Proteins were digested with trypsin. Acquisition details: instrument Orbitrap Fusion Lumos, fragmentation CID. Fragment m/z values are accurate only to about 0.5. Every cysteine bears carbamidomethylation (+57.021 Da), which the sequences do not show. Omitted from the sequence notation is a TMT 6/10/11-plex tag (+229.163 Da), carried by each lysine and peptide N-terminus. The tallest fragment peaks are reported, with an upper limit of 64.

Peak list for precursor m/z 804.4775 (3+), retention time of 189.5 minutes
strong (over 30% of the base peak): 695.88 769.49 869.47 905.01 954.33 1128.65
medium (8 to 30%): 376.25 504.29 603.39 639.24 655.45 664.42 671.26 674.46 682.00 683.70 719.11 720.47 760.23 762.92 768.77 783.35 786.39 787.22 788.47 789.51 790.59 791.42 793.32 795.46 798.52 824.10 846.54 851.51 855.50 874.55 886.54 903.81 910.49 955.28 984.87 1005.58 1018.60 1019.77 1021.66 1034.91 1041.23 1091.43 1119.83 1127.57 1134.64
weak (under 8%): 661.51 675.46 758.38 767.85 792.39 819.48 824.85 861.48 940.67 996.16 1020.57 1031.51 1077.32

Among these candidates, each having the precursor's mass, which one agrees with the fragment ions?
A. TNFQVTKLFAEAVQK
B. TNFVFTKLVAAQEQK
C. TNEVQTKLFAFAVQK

It is A, TNFQVTKLFAEAVQK.

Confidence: confident, 99%
Identified fragments: 376.25: y(1) +K, 504.29: y(2) +Q, 603.39: y(3) +V, 674.46: y(4) +A, 874.55: y(6) +AE, 1021.66: y(7) +F, 1134.64: y(8) +L, 846.54: y(11)(2+) +VTK, 910.49: y(12)(2+) +Q, 1041.23: y(14)(2+) +NF, 720.47: b(4), 819.48: b(5) +V, 695.88: b(8)(2+) +TKL, 769.49: b(9)(2+) +F, 869.47: b(11)(2+) +AE, 905.01: b(12)(2+) +A, 954.33: b(13)(2+) +V, 1018.60: b(14)(2+) +Q, 791.42: a(5), 798.52: parent-H2O(3+), 675.46: y(4) M+1